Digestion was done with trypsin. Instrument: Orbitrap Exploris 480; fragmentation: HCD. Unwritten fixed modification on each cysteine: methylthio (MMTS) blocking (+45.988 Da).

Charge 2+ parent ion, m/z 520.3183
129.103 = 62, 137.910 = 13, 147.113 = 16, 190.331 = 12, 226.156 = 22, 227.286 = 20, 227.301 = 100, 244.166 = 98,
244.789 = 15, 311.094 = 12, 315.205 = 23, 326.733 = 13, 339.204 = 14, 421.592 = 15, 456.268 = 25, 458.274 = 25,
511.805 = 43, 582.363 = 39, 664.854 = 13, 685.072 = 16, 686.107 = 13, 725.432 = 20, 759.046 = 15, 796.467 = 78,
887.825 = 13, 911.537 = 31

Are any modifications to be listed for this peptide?
Negative.

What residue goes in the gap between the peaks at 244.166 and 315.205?
The observed gap, 71.039, agrees with the residue mass of alanine (A), 71.037.

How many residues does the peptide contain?
Residue count: 11.

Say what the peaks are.
147.113 [y1+], 244.166 [y2+], 315.205 [y3+], 582.363 [y6+], 911.537 [y10+], 456.268 [y10++], 458.274 [b5+], 725.432 [b8+], 796.467 [b9+], 129.103 [y1-H2O+], 226.156 [y2-H2O+], 511.805 [prec-NH3++], 339.204 [internal PVAA]

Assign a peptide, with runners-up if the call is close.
{"KGSGKPVAAPK": "almost certain"}

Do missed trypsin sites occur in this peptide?
The missed-cleavage count is 1, with no cut after K1.

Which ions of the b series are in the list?
b5, b8 and b9.

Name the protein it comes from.
Glutamate--tRNA ligase, cytoplasmic (At5g26710, O82462), residues 174 to 184 (shared; other genes: 3).

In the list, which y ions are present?
y1, y2, y3, y6 and y10.